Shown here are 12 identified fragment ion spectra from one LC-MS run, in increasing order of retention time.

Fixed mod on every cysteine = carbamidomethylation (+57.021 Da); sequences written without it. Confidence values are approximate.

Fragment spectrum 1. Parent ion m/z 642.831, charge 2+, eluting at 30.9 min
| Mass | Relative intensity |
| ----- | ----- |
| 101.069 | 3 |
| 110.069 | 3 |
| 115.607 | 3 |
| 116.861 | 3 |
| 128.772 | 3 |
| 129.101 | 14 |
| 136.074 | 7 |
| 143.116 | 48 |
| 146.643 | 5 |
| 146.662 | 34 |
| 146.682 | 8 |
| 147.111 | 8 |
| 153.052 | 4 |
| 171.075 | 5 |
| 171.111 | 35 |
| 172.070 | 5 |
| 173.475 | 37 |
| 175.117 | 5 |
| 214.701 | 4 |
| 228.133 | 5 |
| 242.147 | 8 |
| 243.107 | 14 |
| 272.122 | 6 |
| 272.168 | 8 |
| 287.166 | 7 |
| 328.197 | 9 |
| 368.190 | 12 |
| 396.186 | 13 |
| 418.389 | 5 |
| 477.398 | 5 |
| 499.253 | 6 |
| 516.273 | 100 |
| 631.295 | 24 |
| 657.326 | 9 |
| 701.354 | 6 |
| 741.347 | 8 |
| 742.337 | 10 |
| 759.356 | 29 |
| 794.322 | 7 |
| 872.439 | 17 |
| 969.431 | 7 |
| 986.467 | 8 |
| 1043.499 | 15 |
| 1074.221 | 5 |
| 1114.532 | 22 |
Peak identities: 147.111 = y1 +K; 516.273 = y5; 631.295 = y6 +D; 759.356 = y7 +Q; 872.439 = y8 +I; 1043.499 = y10 +GN; 1114.532 = y11 +A; 171.111 = b2 +AV; 242.147 = b3 +A; 129.101 = y1-H2O; 741.347 = y7-H2O; 396.186 = b5-NH3; 143.116 = a2; 172.070 = internal-GN; 228.133 = internal-NI; 243.107 = internal-AGN; 101.069 = immonium Q
Potential peptides:
1) AVAGNIQDPGSQK, very strong
Modifications: none
Cleavages seen: 7 of 12

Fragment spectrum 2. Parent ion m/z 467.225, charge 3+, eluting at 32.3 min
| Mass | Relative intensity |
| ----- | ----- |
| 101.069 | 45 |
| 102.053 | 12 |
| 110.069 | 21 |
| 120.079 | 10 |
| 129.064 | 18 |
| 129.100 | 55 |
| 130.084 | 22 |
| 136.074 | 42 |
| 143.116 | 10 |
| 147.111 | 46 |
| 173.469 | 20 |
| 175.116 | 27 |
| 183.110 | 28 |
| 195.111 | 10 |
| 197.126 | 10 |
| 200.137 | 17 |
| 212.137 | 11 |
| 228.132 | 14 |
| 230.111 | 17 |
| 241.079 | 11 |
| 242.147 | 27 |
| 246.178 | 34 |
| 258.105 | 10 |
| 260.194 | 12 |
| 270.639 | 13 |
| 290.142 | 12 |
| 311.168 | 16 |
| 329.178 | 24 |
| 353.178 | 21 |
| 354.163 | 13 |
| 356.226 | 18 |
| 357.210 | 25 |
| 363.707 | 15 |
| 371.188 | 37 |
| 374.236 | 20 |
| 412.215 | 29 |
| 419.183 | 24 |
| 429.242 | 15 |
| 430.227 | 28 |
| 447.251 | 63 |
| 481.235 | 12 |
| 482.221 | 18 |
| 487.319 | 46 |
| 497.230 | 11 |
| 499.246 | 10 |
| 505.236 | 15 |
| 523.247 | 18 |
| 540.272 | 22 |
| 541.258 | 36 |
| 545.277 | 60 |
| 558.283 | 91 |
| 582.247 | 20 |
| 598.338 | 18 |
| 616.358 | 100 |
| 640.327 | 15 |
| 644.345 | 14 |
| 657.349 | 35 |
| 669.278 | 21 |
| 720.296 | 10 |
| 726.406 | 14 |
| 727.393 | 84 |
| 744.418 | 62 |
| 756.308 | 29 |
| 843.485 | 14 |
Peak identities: 175.116 = y1 +R; 290.142 = y2 +D; 419.183 = y3 +E; 582.247 = y4 +Y; 669.278 = y5 +S; 756.308 = y6 +S; 545.277 = b5; 644.345 = b6 +V; 102.053 = immonium E; 136.074 = immonium Y
Potential peptides:
1) ARPYGVSSYEDR, strong
Modifications: none
Cleavages seen: 7 of 11
Looks chimeric with: KAESQLQELQVK (3+, m/z 467.60): 147.111 = y1; 200.137 = b2; 246.178 = y2; 329.178 = b3; 374.236 = y3; 487.319 = y4; 616.358 = y5; 657.349 = b6; 744.418 = y6

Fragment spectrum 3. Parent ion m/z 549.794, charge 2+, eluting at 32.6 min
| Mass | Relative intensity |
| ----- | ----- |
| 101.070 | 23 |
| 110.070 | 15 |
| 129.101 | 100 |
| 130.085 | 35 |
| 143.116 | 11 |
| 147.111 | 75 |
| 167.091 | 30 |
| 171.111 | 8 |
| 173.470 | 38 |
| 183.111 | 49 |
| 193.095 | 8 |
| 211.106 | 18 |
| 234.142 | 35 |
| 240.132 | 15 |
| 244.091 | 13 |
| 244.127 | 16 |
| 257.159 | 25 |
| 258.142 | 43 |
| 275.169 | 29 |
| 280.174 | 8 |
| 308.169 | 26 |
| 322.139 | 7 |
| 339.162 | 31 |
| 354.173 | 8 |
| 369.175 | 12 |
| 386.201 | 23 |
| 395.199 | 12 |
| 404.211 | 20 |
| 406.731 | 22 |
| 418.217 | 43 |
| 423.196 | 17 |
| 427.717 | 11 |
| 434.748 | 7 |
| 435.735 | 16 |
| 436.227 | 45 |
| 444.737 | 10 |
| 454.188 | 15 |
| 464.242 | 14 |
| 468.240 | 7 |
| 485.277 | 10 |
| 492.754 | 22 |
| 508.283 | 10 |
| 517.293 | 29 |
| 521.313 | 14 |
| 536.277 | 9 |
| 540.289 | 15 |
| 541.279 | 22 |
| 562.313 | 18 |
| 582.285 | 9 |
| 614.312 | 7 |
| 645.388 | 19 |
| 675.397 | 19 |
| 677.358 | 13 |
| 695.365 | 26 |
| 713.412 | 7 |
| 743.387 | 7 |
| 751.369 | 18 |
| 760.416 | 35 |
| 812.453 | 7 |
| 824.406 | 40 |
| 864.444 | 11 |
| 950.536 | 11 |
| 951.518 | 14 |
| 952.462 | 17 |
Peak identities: 147.111 = y1 +K; 275.169 = y2 +Q; 404.211 = y3 +E; 517.293 = y4 +I; 645.388 = y5 +K; 760.416 = y6 +D; 444.737 = y7^2 +Q; 211.106 = b2 +(-17.03)-QV; 339.162 = b3 +Q; 454.188 = b4 +D; 582.285 = b5 +K; 695.365 = b6 +I; 824.406 = b7 +E; 952.462 = b8 +Q; 129.101 = y1-H2O; 130.085 = y1-NH3; 257.159 = y2-H2O; 258.142 = y2-NH3; 386.201 = y3-H2O; 743.387 = y6-NH3; 435.735 = y7-H2O^2; 436.227 = y7-NH3^2; 193.095 = b2-H2O; 322.139 = b3-NH3; 677.358 = b6-H2O; 183.111 = a2; 541.279 = prec-NH3^2; 244.091 = internal-QD; 244.127 = internal-DK; 101.070 = immonium Q
Potential peptides:
1) (-17.03)-QVQDKIEQK, very strong
Modifications: cyclisation to pyroglutamate on the N-terminus
Cleavages seen: 7 of 8
Looks chimeric with: LGDHITNLSK (2+, m/z 549.30): 171.111 = b2; 234.142 = y2; 423.196 = b4; 536.277 = b5; 562.313 = y5; 675.397 = y6; 751.369 = b7; 812.453 = y7; 864.444 = b8

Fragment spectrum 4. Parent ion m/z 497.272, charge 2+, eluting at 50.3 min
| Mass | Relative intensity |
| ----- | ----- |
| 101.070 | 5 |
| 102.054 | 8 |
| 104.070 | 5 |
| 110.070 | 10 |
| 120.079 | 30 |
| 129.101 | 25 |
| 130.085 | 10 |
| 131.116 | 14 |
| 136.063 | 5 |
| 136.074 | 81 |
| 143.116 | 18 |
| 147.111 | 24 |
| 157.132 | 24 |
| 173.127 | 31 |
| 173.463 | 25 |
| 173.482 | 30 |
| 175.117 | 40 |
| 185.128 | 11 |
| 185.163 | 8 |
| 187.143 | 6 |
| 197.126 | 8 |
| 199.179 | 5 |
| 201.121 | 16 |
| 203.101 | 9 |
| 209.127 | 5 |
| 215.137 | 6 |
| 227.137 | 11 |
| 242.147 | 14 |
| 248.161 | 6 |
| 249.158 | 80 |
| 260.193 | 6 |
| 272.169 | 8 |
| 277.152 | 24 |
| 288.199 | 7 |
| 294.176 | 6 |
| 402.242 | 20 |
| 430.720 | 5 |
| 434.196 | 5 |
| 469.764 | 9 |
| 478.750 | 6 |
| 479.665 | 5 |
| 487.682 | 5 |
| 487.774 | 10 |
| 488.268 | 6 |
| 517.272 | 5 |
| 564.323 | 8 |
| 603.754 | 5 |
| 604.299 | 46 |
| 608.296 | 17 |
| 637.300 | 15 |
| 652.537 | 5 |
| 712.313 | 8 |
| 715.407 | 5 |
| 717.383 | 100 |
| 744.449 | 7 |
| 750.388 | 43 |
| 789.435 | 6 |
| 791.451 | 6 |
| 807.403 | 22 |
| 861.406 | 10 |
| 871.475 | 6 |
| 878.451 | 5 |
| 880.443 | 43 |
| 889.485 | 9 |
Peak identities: 175.117 = y1 +R; 288.199 = y2 +I; 402.242 = y3 +N; 517.272 = y4 +D; 604.299 = y5 +S; 717.383 = y6 +L; 880.443 = y7 +Y; 277.152 = b2 +IY; 249.158 = a2; 173.127 = internal-LS-CO; 201.121 = internal-LS; 136.074 = immonium Y
Potential peptides:
1) IYLSDNIR, very strong
Modifications: none
Cleavages seen: 7 of 7

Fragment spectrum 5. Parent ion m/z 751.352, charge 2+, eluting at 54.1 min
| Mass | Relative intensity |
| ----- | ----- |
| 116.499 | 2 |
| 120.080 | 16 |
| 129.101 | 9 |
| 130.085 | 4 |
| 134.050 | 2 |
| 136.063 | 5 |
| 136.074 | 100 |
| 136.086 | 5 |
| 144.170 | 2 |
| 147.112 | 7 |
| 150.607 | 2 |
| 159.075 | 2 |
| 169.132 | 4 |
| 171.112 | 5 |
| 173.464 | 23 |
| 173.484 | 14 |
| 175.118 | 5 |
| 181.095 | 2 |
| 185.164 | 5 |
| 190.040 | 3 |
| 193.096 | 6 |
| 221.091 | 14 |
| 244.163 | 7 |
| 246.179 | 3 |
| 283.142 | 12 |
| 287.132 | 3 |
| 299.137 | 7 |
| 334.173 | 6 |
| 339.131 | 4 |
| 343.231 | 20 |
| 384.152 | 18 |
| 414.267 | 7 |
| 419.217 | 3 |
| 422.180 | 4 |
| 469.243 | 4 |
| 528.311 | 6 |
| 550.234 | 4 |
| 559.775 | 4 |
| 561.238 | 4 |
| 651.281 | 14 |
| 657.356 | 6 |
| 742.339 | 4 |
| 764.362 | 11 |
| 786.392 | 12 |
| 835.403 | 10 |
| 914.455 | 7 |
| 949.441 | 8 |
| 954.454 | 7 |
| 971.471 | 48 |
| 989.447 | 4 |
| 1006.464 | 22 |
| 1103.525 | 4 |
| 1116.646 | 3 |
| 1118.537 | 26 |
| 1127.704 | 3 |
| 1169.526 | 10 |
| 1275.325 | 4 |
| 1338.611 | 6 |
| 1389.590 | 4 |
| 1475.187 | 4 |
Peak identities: 147.112 = y1 +K; 246.179 = y2 +V; 343.231 = y3 +P; 414.267 = y4 +A; 528.311 = y5 +N; 657.356 = y6 +E; 786.392 = y7 +E; 914.455 = y8 +Q; 971.471 = y9 +G; 1118.537 = y10 +F; 559.775 = y10^2; 1338.611 = y12 +GY; 221.091 = b2 +YG; 384.152 = b3 +Y; 129.101 = y1-H2O; 130.085 = y1-NH3; 193.096 = a2; 742.339 = prec-H2O^2; 120.080 = immonium F; 136.074 = immonium Y
Potential peptides:
1) YGYFGQEENAPVK, very strong
Modifications: none
Cleavages seen: 12 of 12
Looks chimeric with: LGYYGNALTQSCR (2+, m/z 751.86): 171.112 = b2; 175.118 = y1; 334.173 = b3; 422.180 = y3; 550.234 = y4; 651.281 = y5; 764.362 = y6; 835.403 = y7; 949.441 = y8; 1006.464 = y9; 1169.526 = y10

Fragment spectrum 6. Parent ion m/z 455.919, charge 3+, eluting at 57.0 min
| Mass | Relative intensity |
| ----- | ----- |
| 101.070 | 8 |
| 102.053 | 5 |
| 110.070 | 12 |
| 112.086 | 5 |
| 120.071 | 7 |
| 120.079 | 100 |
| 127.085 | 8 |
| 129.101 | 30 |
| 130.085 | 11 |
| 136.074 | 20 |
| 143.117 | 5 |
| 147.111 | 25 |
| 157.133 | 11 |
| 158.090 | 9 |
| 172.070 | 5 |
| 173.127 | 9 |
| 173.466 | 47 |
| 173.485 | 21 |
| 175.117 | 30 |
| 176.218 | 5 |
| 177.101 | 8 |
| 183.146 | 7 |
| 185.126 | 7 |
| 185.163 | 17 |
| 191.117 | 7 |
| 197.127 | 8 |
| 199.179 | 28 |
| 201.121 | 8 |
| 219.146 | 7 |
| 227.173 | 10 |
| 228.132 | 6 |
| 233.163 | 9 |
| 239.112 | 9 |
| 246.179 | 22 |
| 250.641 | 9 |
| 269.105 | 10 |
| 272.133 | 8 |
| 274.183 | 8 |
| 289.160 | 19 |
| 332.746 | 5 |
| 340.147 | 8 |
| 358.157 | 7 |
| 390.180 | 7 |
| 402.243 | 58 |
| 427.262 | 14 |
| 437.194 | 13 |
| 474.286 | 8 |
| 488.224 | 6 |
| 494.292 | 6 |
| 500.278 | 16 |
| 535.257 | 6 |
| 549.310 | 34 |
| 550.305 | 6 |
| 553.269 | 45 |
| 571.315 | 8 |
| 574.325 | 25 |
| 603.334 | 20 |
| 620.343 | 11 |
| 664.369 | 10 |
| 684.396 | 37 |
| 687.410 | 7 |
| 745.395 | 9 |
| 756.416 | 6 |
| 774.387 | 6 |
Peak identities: 147.111 = y1 +K; 246.179 = y2 +V; 474.286 = y4 +LD; 603.334 = y5 +E; 239.112 = b2 +TH; 553.269 = b5 +SLN; 129.101 = y1-H2O; 130.085 = y1-NH3; 535.257 = b5-H2O; 745.395 = b7-H2O; 102.053 = immonium E; 110.070 = immonium H
Potential peptides:
1) THSLNPLELDVK, strong
Modifications: none
Cleavages seen: 6 of 11

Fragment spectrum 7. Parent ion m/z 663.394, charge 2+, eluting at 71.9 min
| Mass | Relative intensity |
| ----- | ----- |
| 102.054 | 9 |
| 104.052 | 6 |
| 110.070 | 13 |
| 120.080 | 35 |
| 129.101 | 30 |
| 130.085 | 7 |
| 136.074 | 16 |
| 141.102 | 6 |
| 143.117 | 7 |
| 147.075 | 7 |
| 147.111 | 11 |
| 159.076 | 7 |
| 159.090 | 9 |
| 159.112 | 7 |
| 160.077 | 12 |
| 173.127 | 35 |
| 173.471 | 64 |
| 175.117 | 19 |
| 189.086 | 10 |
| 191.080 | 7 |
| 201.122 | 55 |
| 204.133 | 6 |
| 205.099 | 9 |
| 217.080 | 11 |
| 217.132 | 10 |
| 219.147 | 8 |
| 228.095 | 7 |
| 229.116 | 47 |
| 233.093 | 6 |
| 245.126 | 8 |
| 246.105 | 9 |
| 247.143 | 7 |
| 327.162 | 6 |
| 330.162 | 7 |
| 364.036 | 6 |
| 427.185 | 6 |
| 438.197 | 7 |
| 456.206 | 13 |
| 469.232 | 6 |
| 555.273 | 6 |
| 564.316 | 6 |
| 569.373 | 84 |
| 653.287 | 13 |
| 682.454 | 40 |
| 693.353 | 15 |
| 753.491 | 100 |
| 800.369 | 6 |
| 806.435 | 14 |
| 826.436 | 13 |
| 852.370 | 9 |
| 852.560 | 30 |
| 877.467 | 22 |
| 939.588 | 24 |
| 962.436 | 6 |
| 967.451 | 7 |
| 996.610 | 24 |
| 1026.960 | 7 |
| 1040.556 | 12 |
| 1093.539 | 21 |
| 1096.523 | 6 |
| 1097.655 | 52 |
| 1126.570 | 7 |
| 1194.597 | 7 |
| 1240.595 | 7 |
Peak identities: 175.117 = y1 +R; 569.373 = y5; 682.454 = y6 +L; 753.491 = y7 +A; 852.560 = y8 +V; 939.588 = y9 +S; 996.610 = y10 +G; 1097.655 = y11 +T; 229.116 = b2 +VE; 330.162 = b3 +T; 456.206 = b5-H2O; 555.273 = b6-H2O; 201.122 = a2; 159.076 = internal-TG; 228.095 = internal-TGS-H2O; 246.105 = internal-TGS; 102.054 = immonium E
Potential peptides:
1) VETGSVALPAIIR, very strong
Modifications: none
Cleavages seen: 8 of 12

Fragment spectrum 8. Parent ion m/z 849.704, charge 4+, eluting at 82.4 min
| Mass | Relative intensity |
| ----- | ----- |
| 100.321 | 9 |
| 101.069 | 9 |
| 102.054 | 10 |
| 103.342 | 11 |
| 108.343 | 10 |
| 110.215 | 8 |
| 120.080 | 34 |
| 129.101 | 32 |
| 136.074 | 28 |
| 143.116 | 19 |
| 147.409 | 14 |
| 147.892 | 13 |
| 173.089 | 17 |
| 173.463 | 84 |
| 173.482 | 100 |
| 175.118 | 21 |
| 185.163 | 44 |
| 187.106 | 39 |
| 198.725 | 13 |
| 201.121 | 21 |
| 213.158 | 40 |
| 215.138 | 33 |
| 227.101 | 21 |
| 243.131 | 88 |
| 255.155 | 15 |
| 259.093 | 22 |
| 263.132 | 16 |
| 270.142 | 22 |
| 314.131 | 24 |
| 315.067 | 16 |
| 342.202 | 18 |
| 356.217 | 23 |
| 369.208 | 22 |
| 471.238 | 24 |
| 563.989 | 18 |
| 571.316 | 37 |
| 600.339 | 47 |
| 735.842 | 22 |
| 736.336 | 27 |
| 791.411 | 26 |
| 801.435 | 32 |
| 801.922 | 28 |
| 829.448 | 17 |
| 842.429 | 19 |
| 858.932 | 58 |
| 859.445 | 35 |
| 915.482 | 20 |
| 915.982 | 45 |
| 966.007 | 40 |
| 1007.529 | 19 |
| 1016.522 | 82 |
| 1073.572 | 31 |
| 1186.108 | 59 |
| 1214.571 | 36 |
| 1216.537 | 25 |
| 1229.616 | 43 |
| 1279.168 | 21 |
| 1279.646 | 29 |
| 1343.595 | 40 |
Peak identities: 175.118 = y1 +R; 600.339 = y6; 801.435 = y14^2; 858.932 = y15^2 +D; 915.482 = y16^2 +I; 966.007 = y17^2 +T; 1016.522 = y18^2 +T; 1186.108 = y21^2 +PEI; 1229.616 = y22^2 +S; 1279.168 = y23^2 +V; 213.158 = b2 +IV; 342.202 = b3 +E; 471.238 = b4 +E; 356.217 = y7-NH3^2; 1007.529 = b10-H2O; 185.163 = a2; 270.142 = internal-PTA; 314.131 = internal-SPE; 369.208 = internal-PTAV; 101.069 = immonium Q; 102.054 = immonium E; 120.080 = immonium F
Potential peptides:
1) IVEEPTAVVSPEITTIDLNSFQFHKPVASAR, strong
Modifications: none
Cleavages seen: 13 of 30

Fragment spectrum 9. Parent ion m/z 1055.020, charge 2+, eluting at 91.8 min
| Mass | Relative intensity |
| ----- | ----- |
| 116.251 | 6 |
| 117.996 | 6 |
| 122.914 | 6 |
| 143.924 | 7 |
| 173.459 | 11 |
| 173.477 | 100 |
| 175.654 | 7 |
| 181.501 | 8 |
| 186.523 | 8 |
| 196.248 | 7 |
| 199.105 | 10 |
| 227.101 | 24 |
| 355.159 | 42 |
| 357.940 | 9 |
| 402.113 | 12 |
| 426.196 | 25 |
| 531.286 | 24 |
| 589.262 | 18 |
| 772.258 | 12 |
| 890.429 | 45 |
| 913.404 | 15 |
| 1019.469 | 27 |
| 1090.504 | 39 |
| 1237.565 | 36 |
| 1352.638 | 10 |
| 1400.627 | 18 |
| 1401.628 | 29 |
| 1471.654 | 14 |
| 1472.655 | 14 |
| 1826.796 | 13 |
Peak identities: 531.286 = y5; 890.429 = y8 +PFD; 1019.469 = y9 +E; 1090.504 = y10 +A; 1237.565 = y11 +F; 1400.627 = y12 +Y; 1471.654 = y13 +A; 913.404 = y16^2 +PEQ; 355.159 = internal-PEQ; 426.196 = internal-PEQA; 1401.628 = y12 iso1; 1472.655 = y13 iso1
Potential peptides:
1) VAIPEQAYFAEPFDGALDR, strong
Modifications: none
Cleavages seen: 8 of 18

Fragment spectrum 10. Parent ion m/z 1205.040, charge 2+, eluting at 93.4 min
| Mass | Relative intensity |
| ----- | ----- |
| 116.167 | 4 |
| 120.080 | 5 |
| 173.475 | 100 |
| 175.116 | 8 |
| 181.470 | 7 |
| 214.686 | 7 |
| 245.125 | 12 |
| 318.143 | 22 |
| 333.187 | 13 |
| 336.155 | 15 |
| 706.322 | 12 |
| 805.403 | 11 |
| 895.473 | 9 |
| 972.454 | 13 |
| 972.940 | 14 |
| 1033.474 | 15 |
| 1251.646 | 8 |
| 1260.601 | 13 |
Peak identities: 175.116 = y1 +R; 333.187 = y3 +AS; 706.322 = y6 +CNV; 805.403 = y7 +V; 1033.474 = y9 +NN; 1260.601 = y11 +NI; 336.155 = b3 +FST; 245.125 = y2-NH3; 318.143 = b3-H2O; 120.080 = immonium F
Potential peptides:
1) FSTMPFMFCNINNVCNVASR, strong
Modifications: only the fixed ones
Cleavages seen: 7 of 19

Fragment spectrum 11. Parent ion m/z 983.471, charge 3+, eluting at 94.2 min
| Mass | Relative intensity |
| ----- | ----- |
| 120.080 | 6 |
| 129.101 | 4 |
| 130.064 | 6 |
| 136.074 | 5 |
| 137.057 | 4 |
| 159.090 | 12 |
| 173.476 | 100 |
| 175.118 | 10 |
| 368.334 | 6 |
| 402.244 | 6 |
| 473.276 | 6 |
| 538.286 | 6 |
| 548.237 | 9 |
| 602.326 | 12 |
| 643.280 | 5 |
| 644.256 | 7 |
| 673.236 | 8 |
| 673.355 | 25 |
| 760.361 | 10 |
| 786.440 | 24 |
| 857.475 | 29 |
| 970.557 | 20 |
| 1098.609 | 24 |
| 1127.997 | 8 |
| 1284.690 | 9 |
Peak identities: 175.118 = y1 +R; 402.244 = y3 +VQ; 473.276 = y4 +A; 602.326 = y5 +E; 673.355 = y6 +A; 786.440 = y7 +L; 857.475 = y8 +A; 970.557 = y9 +L; 1098.609 = y11 +GA; 760.361 = b8; 643.280 = b7-H2O; 644.256 = b7-NH3; 120.080 = immonium F; 159.090 = immonium W
Potential peptides:
1) QAGAFDAVQCTNWSEGGAGALALAEAVQR, strong
Modifications: only the fixed ones
Cleavages seen: 10 of 28

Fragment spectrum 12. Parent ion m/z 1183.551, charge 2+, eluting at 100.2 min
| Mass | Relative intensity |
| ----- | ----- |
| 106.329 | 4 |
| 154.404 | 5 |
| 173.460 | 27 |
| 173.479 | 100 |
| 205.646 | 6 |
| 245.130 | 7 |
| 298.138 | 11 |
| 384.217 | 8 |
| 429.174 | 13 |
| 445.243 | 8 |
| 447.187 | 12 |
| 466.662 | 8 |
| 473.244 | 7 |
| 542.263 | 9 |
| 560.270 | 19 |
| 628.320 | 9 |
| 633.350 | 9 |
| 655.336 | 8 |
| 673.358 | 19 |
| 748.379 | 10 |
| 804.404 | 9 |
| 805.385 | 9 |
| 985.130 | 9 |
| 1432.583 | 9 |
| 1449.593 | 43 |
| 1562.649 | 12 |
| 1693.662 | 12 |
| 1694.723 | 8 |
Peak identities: 633.350 = y6; 748.379 = y7 +D; 1449.593 = y13; 447.187 = b4; 560.270 = b5 +L; 673.358 = b6 +I; 804.404 = b7 +M; 1432.583 = y13-NH3; 298.138 = b3-H2O; 429.174 = b4-H2O; 542.263 = b5-H2O; 655.336 = b6-H2O; 245.130 = internal-ML; 445.243 = internal-LSML
Potential peptides:
1) DLSMLIMLPNDMEDDSTGLQK, strong
Modifications: none
Cleavages seen: 7 of 20

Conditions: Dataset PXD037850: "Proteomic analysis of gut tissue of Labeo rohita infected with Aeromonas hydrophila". The origin of the sample is Labeo rohita. Recorded for this sample: material: intestine tissue; treatment: vehicle (PBS injection); time: 48 hours post infection. Peptides were generated by digestion with trypsin. The measurements used Orbitrap Fusion as the mass spectrometer and HCD for fragmentation.